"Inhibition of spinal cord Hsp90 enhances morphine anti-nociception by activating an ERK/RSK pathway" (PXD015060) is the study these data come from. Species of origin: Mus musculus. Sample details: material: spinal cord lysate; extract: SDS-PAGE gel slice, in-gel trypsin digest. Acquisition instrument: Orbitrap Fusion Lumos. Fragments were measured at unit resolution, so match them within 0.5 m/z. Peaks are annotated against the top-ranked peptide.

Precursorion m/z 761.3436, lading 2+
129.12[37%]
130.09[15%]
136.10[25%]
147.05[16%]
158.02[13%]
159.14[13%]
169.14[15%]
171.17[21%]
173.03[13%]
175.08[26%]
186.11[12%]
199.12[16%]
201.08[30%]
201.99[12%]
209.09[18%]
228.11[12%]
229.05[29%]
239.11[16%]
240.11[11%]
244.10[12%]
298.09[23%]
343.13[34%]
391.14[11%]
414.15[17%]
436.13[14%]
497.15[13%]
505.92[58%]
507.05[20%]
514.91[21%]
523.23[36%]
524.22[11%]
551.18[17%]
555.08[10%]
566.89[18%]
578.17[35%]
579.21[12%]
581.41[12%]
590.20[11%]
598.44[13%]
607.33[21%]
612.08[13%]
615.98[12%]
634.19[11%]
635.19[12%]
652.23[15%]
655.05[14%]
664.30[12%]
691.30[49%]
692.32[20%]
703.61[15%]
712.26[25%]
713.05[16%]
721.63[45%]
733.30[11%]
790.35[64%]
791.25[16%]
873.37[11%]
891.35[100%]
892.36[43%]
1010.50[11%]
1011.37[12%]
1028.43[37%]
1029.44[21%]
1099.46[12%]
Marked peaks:
- y1, 175.08
- y4, 436.13
- y6, 578.17
- y7, 691.30
- y8, 790.35
- b2, 229.05
- b3, 343.13
- b4, 414.15
- b5, 551.18
- y1-NH3, 158.02
- y2-H2O, 228.11
- y9-H3PO4, 873.37
- y10-H3PO4, 1010.50
- y10-H3PO4²⁺, 505.92
- b6-H3PO4, 634.19
- b7-H3PO4, 733.30
- a2, 201.08
- a5, 523.23
- y11²⁺ or b12-H3PO4²⁺, 590.20
- p-H3PO4²⁺, 712.26
- y6+i, 579.21
- y7+i, 692.32
- y8+i, 791.25
Candidate sequences: {"DLNAHT[Phospho]VLAASCAR": "very strong, 99%"}
Modifications: phosphorylation on T6
Molecular formula: C59H101N20O23PS
Theoretical neutral mass: 1520.6807 Da
Mass error: -5.3 ppm
Matched intensity: 41%
Bonds covered: 9 of 13
From protein: Protein THEM6 (Them6, Q80ZW2)
Protein positions: 93-106
Measured neutral mass: 1520.673 Da
Order not shown by the fragments: D1-L2, S11-A13